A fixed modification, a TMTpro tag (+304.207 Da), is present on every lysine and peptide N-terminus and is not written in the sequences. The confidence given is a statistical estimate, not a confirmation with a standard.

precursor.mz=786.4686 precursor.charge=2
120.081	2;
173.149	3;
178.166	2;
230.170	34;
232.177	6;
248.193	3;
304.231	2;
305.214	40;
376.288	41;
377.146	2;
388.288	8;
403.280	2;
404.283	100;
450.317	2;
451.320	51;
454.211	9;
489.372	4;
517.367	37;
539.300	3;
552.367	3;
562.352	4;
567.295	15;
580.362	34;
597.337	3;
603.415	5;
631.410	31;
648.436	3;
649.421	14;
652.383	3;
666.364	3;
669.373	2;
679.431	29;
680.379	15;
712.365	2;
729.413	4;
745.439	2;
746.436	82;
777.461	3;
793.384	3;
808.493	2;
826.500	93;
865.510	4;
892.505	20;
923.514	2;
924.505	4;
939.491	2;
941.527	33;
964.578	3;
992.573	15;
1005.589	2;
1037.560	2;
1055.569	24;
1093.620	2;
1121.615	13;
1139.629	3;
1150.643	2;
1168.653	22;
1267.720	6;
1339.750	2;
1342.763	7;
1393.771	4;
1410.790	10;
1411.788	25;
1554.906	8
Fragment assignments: 451.320 = y(1), 580.362 = y(2), 679.431 = y(3), 826.500 = y(4), 941.527 = y(5), 1055.569 = y(6), 1168.653 = y(7), 404.283 = b(1), 517.367 = b(2), 631.410 = b(3), 746.436 = b(4), 992.573 = b(6), 1121.615 = b(7), 562.352 = y(2)-H2O, 808.493 = y(4)-H2O, 923.514 = y(5)-H2O, 924.505 = y(5)-NH3, 1037.560 = y(6)-H2O, 1150.643 = y(7)-H2O, 729.413 = b(4)-NH3, 376.288 = a(1), 489.372 = a(2), 603.415 = a(3), 964.578 = a(6), 1093.620 = a(7), 777.461 = parent-H2O(2+), 377.146 = internal-NDF, 120.081 = immonium F, 305.214 = tag ion
First choice: VINDFVEK
Estimated confidence: firm, 99%
Mods: only the fixed ones; Elemental formula: C60[13C]14H120N12[15N]4O20; Cleavages seen: 7 of 7; Precursor neutral mass: 1570.923 Da; Order not shown by the fragments: none

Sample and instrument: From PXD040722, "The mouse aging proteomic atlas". The sample was obtained from Mus musculus. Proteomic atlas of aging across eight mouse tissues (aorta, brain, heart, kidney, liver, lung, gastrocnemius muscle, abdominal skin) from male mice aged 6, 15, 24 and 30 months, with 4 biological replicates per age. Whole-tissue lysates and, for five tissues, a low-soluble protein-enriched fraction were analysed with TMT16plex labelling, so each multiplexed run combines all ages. Conditions of this sample: strain: C57BL/6J; genotype: wild type; mixed in run: ages 6, 15, 24 and 30 months. Peptides were generated by digestion with trypsin. Mass spectrometer used: Orbitrap Fusion Lumos.